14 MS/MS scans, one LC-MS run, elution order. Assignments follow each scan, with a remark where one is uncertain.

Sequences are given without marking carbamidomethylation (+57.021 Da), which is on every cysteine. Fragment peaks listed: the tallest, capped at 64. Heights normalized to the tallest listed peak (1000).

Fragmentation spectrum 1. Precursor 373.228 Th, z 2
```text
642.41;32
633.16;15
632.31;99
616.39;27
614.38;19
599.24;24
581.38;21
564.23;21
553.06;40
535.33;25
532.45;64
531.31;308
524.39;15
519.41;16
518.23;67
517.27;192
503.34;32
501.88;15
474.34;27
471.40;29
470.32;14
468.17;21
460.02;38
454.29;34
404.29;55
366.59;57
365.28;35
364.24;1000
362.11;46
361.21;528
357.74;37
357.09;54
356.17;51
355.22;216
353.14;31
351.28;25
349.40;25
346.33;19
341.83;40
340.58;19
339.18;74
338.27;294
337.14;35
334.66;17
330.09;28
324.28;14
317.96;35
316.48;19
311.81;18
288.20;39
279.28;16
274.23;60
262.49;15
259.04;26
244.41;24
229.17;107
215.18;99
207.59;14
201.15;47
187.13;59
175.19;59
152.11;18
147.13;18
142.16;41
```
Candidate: LTAEAIK
Est. probability: 0.35
Close rivals: LTGLVDK (confidence 0.25)
More than one sequence is compatible with the scan.
Observed mass: 744.441 Da
Identified fragments, taking the likeliest candidate:
364.24 → p-H2O++
531.31 → y5
632.31 → y6
215.18 → b2
532.45 → y5 M+1
187.13 → a2
599.24 → b6
468.17 → b5-H2O
581.38 → b6-H2O
633.16 → y6 M+1

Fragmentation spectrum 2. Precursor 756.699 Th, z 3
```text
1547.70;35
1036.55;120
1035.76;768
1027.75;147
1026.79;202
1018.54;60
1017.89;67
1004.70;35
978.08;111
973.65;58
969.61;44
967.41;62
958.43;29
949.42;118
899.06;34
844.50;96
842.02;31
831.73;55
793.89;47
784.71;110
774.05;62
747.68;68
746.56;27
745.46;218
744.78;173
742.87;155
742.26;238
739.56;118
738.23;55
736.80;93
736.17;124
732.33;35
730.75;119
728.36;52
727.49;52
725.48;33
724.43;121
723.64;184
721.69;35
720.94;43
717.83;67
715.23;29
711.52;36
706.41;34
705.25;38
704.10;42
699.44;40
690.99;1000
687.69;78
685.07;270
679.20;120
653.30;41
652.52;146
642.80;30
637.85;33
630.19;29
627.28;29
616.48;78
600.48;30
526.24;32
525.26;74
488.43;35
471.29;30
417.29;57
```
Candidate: none found
Observed mass: 2267.075 Da

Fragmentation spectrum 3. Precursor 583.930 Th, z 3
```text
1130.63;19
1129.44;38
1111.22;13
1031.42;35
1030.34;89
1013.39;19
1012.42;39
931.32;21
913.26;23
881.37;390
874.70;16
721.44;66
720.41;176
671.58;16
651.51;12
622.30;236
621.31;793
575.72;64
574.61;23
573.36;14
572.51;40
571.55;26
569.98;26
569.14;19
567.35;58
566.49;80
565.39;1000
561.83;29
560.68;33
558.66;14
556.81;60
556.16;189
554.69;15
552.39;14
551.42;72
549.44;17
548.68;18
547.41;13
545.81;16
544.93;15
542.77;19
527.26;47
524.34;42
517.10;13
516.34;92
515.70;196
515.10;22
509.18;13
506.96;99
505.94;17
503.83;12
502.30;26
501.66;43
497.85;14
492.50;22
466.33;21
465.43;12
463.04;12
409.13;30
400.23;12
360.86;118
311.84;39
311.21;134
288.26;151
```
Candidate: EGMHSGMSGGVVPDSFR
Est. probability: 0.90
Close rivals: none close
Bonds covered: 3 of 16
Source protein: Cytosolic nonspecific dipeptidase, putative (Tb10.389.1480, Q389B7)
Observed mass: 1748.768 Da
Identified fragments:
565.39 → b12++
621.31 → y5
622.30 → y5 M+1
515.70 → b11++
556.16 → b12-H2O++
720.41 → y6
311.21 → y5++
360.86 → y6++
506.96 → b11-H2O++
1030.34 → b11
721.44 → y6 M+1
1012.42 → b11-H2O
1129.44 → b12
1031.42 → b11 M+1
913.26 → b10-H2O
931.32 → b10
466.33 → b10++
1130.63 → b12 M+1
1013.39 → b11-H2O M+1

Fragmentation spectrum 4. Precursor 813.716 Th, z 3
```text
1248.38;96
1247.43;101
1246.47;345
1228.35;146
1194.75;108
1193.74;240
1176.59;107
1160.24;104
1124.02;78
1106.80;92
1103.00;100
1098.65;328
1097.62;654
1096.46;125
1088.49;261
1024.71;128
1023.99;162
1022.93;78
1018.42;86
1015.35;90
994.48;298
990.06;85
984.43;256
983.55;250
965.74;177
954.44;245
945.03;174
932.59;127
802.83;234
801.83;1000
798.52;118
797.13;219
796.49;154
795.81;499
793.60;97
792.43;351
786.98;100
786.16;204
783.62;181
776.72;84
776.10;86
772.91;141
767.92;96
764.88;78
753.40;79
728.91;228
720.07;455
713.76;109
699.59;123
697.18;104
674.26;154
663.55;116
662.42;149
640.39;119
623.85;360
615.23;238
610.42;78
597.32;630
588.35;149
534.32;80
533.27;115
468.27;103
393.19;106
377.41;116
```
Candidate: not identified
Observed mass: 2438.126 Da

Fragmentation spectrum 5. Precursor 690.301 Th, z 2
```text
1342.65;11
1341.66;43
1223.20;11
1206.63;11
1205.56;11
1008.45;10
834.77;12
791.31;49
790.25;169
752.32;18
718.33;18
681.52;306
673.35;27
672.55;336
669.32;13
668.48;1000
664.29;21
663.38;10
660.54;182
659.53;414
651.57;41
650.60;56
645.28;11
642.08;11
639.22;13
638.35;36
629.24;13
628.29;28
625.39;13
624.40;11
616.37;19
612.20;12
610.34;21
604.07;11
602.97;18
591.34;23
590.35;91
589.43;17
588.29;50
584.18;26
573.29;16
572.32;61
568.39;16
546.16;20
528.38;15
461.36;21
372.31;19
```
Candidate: no reliable match
Observed mass: 1378.587 Da

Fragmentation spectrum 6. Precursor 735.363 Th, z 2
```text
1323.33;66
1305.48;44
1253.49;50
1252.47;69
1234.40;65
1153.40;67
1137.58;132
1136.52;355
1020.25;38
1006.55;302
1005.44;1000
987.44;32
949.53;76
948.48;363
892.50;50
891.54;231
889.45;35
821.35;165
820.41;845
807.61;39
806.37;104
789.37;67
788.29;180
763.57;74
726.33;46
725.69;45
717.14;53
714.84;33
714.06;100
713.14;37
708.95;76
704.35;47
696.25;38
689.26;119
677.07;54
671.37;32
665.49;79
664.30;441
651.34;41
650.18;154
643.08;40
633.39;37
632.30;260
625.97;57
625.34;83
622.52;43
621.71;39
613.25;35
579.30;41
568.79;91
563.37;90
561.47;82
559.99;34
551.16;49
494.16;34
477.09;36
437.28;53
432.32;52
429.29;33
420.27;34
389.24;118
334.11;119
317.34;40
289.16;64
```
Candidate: YGLMGGAGVTMDVAK
Est. probability: 0.99
Close rivals: none close
Bonds covered: 11 of 14
Source protein: Dihydrolipoyl dehydrogenase (Q04933)
Observed mass: 1468.711 Da
Identified fragments:
1005.44 → y11
820.41 → y8
664.30 → y6
948.48 → y10
1136.52 → y12
1006.55 → y11 M+1
632.30 → b7-H2O
891.54 → y9
788.29 → b9-H2O
821.35 → y8 M+1
650.18 → b7
1137.58 → y12 M+1
334.11 → b3
689.26 → b8-H2O
806.37 → b9
568.79 → y12++
563.37 → y5
625.34 → y13++
665.49 → y6 M+1
949.53 → y10 M+1
1252.47 → b13
789.37 → b9-H2O M+1
1153.40 → b12
432.32 → y4
892.50 → y9 M+1
1253.49 → b13 M+1
551.16 → a6
726.33 → p-H2O++
1305.48 → b14-H2O
651.34 → b7 M+1
579.30 → b6
317.34 → y3
633.39 → b7-H2O M+1
889.45 → b10-H2O
987.44 → y11-H2O

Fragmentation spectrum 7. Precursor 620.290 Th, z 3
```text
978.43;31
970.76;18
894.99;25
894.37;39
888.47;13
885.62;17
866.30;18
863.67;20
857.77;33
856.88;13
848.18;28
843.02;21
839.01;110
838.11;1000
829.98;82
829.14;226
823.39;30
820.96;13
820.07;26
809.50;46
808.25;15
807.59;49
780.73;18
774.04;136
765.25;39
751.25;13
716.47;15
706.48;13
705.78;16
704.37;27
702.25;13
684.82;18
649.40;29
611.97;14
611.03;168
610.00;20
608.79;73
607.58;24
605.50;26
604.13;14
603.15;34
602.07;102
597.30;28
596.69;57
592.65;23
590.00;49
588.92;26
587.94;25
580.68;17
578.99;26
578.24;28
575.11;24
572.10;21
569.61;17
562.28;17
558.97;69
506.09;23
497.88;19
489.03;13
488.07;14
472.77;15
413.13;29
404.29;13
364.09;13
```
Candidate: AMERDRVYYGGAEDAR
Est. probability: 0.65
Close rivals: none close
Observed mass: 1857.848 Da
Identified fragments:
838.11 → y8
829.14 → y14++
839.01 → y8 M+1
807.59 → b14++
894.37 → y15++
843.02 → b15++

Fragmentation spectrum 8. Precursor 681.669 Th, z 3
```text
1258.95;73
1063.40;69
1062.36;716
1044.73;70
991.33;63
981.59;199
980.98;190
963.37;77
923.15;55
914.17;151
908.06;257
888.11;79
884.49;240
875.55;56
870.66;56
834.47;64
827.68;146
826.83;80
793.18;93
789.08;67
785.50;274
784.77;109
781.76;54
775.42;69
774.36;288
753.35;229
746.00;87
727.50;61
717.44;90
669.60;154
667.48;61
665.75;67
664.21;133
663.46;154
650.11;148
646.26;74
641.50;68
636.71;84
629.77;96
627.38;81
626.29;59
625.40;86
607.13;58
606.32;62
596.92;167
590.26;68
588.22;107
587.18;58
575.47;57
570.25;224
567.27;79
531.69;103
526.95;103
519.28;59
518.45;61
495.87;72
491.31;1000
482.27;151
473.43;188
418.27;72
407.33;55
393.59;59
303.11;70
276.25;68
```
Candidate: DIDFVKDASAPVSQYMTR
Est. probability: 0.99
Close rivals: none close
Bonds covered: 10 of 17
Source protein: Inosine-5'-monophosphate dehydrogenase (P50098)
Observed mass: 2041.985 Da
Identified fragments:
491.31 → b4
1062.36 → b10
785.50 → y6
908.06 → y16++
884.49 → y7 or b16++
570.25 → y4
981.59 → y8
596.92 → y11-H2O++
663.46 → y12++
526.95 → y9++
531.69 → b10++
629.77 → b12++
1063.40 → b10 M+1
590.26 → b5
276.25 → y2
727.50 → y13++
875.55 → b16-H2O++
407.33 → y3

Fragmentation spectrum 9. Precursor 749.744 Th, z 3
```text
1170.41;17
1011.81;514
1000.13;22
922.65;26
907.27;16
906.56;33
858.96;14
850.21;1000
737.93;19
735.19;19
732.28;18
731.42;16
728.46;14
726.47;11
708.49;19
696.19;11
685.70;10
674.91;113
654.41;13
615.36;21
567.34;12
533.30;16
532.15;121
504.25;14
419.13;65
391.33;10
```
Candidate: QPPLLPWGEGLHPYKPVYR
Est. probability: 0.90
Close rivals: none close
Bonds covered: 4 of 18
Source protein: Cytosolic nonspecific dipeptidase, putative (Tb10.389.1480, Q389B7)
Observed mass: 2246.210 Da
Identified fragments:
850.21 → y14++
1011.81 → y17++
532.15 → b5-NH3
674.91 → y17+++
922.65 → y7
615.36 → y10++
533.30 → b5-NH3 M+1

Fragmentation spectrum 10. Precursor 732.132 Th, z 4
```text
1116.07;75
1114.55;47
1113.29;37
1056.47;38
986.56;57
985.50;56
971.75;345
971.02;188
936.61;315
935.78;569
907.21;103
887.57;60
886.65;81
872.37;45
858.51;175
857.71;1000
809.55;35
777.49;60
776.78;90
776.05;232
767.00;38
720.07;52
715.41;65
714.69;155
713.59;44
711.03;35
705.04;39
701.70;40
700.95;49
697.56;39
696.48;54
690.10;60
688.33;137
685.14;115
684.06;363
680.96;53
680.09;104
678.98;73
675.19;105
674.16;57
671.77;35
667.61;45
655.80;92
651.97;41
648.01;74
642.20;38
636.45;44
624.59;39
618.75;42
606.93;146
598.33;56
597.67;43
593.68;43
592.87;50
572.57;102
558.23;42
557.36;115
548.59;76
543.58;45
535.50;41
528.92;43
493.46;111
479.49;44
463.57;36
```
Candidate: IGSHFETNVAGVYAIGDVVDKGPMLAHK
Est. probability: 0.90
Close rivals: none close
Bonds covered: 9 of 27
Source protein: Dihydrolipoyl dehydrogenase (Q04933)
Observed mass: 2924.499 Da
Identified fragments:
857.71 → y16++
935.78 → y18++
684.06 → y13++
776.05 → y15++
971.02 → y19++
606.93 → b12++
688.33 → b13++
557.36 → b11++
493.46 → b9++
907.21 → y17++ or b18-H2O++
776.78 → b23+++
886.65 → b8
985.50 → b9
696.48 → y6
1056.47 → b10

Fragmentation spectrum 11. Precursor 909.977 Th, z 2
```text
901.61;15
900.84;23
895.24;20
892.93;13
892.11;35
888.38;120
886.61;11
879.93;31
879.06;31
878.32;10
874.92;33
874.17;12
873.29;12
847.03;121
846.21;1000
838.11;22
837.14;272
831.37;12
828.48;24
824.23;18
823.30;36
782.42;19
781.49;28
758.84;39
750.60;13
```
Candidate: not identified
Observed mass: 1817.939 Da

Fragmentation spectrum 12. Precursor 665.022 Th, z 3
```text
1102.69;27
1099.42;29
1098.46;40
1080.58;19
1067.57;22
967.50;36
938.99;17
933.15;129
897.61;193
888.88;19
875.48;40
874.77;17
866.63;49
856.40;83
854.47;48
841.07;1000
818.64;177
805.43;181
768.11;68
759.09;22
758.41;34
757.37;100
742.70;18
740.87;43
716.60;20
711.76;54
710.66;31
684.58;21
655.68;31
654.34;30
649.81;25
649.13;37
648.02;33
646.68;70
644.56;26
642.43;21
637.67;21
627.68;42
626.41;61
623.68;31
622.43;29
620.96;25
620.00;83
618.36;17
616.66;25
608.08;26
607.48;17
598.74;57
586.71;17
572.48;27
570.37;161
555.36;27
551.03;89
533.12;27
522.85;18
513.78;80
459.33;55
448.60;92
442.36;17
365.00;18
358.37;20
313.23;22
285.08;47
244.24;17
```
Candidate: GAAIAELEVLMHGEITNPK
Est. probability: 0.99
Close rivals: none close
Bonds covered: 14 of 18
Source protein: carboxypeptidase Taq (Tb11.02.0100, Q386R0)
Observed mass: 1992.044 Da
Identified fragments:
841.07 → y15++
897.61 → y16++
805.43 → y14++
818.64 → b16++
570.37 → y10++
933.15 → y17++
448.60 → y8++
620.00 → y11++
513.78 → y9++
768.11 → b15++
626.41 → b7
459.33 → y4
854.47 → b9
740.87 → y13++
875.48 → b17++
967.50 → b10
572.48 → y5
313.23 → b4
358.37 → y3

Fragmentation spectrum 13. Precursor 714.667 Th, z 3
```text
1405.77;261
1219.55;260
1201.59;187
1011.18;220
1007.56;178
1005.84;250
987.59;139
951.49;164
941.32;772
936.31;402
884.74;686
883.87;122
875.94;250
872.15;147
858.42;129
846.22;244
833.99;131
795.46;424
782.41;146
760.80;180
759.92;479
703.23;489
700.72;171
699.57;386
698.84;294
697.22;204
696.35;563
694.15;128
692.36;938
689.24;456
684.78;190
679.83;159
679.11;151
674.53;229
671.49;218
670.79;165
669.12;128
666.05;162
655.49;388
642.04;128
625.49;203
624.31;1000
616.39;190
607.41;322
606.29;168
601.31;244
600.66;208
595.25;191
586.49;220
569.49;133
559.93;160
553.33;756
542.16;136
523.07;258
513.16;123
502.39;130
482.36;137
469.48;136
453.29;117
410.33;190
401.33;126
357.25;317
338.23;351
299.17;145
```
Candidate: NEIEQEDFVDWLATNYR
Est. probability: 0.99
Close rivals: none close
Bonds covered: 9 of 16
Source protein: Eukaryotic peptide chain release factor subunit 1 (ERF1, Q9NAX8)
Observed mass: 2140.979 Da
Identified fragments:
624.31 → y5
553.33 → y4
703.23 → b11++
759.92 → b12++
795.46 → b13++
338.23 → y2
357.25 → b3
1405.77 → b11
1219.55 → b10
601.31 → b10-H2O++
846.22 → b14++
625.49 → y5 M+1
1201.59 → b10-H2O
569.49 → y9++
858.42 → b7

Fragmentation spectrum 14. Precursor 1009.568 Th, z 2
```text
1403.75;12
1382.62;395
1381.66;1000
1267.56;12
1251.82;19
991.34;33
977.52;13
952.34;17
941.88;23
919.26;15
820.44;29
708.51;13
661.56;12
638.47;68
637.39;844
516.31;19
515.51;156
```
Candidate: not identified
Observed mass: 2017.121 Da

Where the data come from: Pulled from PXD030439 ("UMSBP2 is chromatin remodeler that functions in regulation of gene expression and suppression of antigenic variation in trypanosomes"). Biological source: Trypanosoma brucei. Conditions of this sample: material: cell lysate; treatment: affinity pull-down with TbUMSBP2 bait; extract: high-salt eluate, SDS-PAGE gel band, tryptic digest. The proteins had been digested by trypsin. Acquisition: CID on LTQ Orbitrap. MS2 resolution: low (0.5 m/z tolerance).